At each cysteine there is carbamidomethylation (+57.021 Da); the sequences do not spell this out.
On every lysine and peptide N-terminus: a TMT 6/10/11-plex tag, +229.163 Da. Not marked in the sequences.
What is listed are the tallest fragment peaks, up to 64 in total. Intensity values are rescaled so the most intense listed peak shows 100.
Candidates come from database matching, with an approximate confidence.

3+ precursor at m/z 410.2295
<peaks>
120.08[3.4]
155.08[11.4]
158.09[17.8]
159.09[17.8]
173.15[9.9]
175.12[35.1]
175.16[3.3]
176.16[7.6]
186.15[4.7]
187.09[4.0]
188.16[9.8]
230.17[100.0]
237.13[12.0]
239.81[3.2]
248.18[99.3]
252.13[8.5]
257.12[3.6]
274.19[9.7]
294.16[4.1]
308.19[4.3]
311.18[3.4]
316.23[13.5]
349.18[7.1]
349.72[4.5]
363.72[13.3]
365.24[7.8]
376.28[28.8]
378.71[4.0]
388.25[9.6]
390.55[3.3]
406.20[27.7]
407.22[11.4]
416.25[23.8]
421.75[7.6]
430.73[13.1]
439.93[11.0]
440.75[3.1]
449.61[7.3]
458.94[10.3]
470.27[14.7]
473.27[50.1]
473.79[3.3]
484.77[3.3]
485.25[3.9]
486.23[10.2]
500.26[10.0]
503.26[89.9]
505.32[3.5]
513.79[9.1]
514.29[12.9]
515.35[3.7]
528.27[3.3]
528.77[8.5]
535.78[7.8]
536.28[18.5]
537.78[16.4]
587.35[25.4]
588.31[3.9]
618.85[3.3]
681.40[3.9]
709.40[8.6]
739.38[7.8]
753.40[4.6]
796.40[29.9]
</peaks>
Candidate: WGPRPGSSR
Posterior probability: 99%
PTMs: only the fixed ones; Elemental formula: C51[13C]4H86N17[15N]O14; Explained intensity: 53%; Backbone bonds with an ion: 6 of 8; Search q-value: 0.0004; Precursor neutral mass: 1227.667 Da; Order taken from the database: P3-R4
Fragment annotation: 155.08 internal GP; 158.09 y1-NH3; 159.09 immonium W; 175.12 y1; 230.17 intact tag; 252.13 y5^2; 311.18 internal GPR; 349.18 y3; 363.72 b4^2; 378.71 y7^2; 388.25 a1; 406.20 y4; 407.22 y8^2; 416.25 b1; 440.75 b6^2; 473.27 b2; 485.25 y5-H2O; 486.23 y5-NH3; 503.26 y5; 709.40 b4-NH3; 739.38 y7-NH3; 796.40 y8-NH3

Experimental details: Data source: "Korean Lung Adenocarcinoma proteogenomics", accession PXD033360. Sample origin: Homo sapiens. Experimental condition: material: lung tissue; clinical group: never-smoker lung adenocarcinoma without EGFR or ALK alteration; extract: tryptic peptides, high-pH reversed-phase fraction, global proteome; fraction: 6. The peptides come from proteins digested with trypsin. MS instrument: Q Exactive | fragmentation: HCD.